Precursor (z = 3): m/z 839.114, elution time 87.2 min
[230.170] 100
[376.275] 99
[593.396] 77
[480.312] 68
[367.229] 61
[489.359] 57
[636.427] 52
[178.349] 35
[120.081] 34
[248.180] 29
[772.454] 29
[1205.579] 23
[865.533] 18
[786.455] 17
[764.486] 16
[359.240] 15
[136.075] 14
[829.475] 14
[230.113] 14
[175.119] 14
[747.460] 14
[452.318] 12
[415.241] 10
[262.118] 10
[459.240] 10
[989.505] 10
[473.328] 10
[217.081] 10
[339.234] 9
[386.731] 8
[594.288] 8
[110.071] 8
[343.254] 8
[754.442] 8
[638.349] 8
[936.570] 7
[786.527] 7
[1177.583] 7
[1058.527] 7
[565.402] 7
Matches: unassigned
Observed mass: 2514.320 Da

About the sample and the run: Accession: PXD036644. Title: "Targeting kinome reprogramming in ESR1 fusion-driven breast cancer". Organisms in this study: Homo sapiens and Mus musculus. Conditions of this sample: material: patient-derived xenograft tumor; clinical group: ER-positive breast cancer; fraction: 04. The peptides result from digestion with trypsin. The fragmentation method was HCD, and the measurements were made on LTQ Orbitrap.